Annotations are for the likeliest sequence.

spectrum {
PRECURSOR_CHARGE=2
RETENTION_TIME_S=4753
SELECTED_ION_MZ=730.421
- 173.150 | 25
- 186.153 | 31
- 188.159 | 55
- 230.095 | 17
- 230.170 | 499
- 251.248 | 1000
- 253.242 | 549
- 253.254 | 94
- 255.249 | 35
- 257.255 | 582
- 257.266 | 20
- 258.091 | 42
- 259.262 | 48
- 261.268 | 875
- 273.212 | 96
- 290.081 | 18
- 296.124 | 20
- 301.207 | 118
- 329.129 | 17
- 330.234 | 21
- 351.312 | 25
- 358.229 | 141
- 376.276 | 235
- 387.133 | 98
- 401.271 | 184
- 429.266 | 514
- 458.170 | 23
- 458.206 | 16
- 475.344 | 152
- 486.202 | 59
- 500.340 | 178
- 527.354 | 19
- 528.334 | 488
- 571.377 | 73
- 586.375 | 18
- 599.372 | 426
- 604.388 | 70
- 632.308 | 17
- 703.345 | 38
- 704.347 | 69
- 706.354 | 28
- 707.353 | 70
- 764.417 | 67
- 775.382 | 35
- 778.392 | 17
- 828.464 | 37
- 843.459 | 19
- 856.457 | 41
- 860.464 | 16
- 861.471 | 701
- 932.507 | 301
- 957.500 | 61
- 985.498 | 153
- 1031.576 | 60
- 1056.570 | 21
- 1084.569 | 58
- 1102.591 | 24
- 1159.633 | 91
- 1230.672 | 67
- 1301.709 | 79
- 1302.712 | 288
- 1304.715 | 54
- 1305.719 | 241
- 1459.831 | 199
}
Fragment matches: 376.276 (y1+), 475.344 (y2+), 604.388 (y3+), 764.417 (y4+), 861.471 (y5+), 932.507 (y6+), 1031.576 (y7+), 1159.633 (y9+), 301.207 (b1+), 358.229 (b2+), 429.266 (b3+), 528.334 (b4+), 599.372 (b5+), 856.457 (b7+), 985.498 (b8+), 1084.569 (b9+), 586.375 (y3-H2O+), 843.459 (y5-H2O+), 273.212 (a1+), 330.234 (a2+), 401.271 (a3+), 500.340 (a4+), 571.377 (a5+), 828.464 (a7+), 957.500 (a8+), 1056.570 (a9+), 1459.831 (precursor+), 230.095 (int(PC[+57.0215]-CO)), 258.091 (int(PC[+57.0215])), 290.081 (int(C[+57.0215]E)), 329.129 (int(APC[+57.0215])), 387.133 (int(PC[+57.0215]E)), 458.170 (int(APC[+57.0215]E)), 486.202 (int(PC[+57.0215]EV)), 230.170 (cleaved tag)
Top hit: [+229.1629]-AGAVAPC[+57.0215]EVK[+229.1629]
Confidence in the match: very high, 99%
Elemental formula: C58[13C]8H112N14[15N]2O18S; Backbone bonds with an ion: 9 of 9; Precursor neutral mass: 1458.827 Da

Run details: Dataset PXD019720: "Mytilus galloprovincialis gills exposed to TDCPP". The sample was sourced from Mytilus galloprovincialis. Sample details: run type: fraction series; material: gills; mixed conditions: control, solvent control (acetone) and TDCPP 10 µg/L at 7 and 28 days; extract: high pH reversed-phase peptide fraction; fraction: fraction 4. Enzyme: trypsin. The mass spectrometer was LTQ Orbitrap Elite.